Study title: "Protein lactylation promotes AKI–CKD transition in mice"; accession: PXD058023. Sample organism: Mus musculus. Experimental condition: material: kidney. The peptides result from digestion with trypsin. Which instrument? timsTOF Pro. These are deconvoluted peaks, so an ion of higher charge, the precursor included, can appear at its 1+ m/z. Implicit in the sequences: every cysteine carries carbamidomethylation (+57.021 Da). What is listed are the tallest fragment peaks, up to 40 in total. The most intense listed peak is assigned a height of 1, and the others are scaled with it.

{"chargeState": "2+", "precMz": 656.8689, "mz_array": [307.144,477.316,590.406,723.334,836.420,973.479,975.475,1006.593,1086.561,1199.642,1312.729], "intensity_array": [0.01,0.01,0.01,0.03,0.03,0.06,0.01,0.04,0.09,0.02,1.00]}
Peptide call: IIIHLK[hydroxyisobutyryl]SDCK
Match probability: 0.85
Could also be: something else (prob. 0.15)
Calculated mass: 1311.7221 Da | Precursor mass error: +0.9 ppm | Share of listed intensity explained: 99% | Protein's organism: Mus musculus | Measured neutral mass: 1311.723 Da | Order not fixed by the main ion series: K6-D8, C9-K10
Explained peaks: 307.14 = y2 +CK | 723.33 = y5 +K[hydroxyisobutyryl]SD | 836.42 = y6 +L | 973.48 = y7 +H | 1086.56 = y8 +I | 1199.64 = y9 +I | 477.32 = b4 | 590.41 = b5 +L | 1006.59 = b8 +K[hydroxyisobutyryl]SD | 1312.73 = precursor